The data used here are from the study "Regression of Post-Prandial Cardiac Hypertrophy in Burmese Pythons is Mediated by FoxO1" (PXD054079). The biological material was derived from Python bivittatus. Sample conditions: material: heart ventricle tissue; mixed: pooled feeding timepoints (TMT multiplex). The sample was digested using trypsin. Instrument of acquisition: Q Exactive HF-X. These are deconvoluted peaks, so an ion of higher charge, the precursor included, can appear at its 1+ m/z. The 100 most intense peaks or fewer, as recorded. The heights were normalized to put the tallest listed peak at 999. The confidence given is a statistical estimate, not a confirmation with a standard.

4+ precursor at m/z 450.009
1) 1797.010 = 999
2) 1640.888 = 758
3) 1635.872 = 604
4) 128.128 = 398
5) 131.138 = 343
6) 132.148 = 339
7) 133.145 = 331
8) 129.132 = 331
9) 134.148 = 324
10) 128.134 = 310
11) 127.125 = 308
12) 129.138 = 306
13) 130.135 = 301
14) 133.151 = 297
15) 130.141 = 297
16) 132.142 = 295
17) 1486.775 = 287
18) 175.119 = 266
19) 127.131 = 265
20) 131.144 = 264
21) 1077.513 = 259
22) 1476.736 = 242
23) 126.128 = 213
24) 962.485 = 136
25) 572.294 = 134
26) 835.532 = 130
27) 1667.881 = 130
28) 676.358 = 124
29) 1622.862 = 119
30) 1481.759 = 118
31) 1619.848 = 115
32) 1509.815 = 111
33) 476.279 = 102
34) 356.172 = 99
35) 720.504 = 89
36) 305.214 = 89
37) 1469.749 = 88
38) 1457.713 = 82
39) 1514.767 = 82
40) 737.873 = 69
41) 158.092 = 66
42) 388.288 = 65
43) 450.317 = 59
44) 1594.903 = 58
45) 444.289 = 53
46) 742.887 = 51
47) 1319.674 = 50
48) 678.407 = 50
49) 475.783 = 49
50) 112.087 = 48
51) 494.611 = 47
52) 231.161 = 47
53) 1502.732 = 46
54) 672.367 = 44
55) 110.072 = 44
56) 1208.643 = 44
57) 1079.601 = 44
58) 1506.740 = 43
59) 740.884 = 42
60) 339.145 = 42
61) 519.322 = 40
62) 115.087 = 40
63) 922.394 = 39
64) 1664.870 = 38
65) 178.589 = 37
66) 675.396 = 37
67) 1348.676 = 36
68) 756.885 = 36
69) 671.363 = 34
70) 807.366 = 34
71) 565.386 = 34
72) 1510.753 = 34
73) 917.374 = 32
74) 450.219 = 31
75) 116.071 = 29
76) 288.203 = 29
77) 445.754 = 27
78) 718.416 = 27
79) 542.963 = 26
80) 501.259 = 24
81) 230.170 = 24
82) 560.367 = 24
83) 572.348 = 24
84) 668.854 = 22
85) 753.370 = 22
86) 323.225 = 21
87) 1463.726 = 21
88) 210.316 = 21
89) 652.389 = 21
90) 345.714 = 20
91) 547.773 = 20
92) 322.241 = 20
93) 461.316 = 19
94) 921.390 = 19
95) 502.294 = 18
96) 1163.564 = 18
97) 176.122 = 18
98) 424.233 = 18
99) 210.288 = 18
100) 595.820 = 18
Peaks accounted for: y1 175.119 | y2 288.203 | y3 720.504 | y4 835.532 | y5^2 475.783 | y6 1079.601 | y7 1208.643 | y8^2 668.854 | b1 461.316 | b1^2 231.161 | b3 718.416 | b4^2 424.233 | b5 962.485 | b6 1077.513 | b7 1509.815 | y1-NH3 158.092 | y7-H2O^2 595.820 | y8-NH3 1319.674 | b2-NH3 572.348 | prec-NH3^4 445.754 | prec 1797.010 | immonium R-NH3 112.087 | cleaved tag 305.214 | reporter ion 126.128 | reporter ion 127.125 | reporter ion 127.131 | reporter ion 128.128 | reporter ion 128.134 | reporter ion 129.132 | reporter ion 129.138 | reporter ion 130.135 | reporter ion 130.141 | reporter ion 131.138 | reporter ion 131.144 | reporter ion 132.142 | reporter ion 132.148 | reporter ion 133.145 | reporter ion 133.151 | reporter ion 134.148 | y1 iso1 176.122
First choice: [TMTpro]-RQEEN[Deamidated]DK[TMTpro]LR (0.99)
Mods: a TMTpro tag on the N-terminus, deamidation on N5 and a TMTpro tag on K7; Calculated mass: 1796.0038 Da; Cleavages seen: 8 of 8; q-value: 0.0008; From protein: Spectrin alpha chain, non-erythrocytic 1 (SPTAN1, A0A9F2WB58)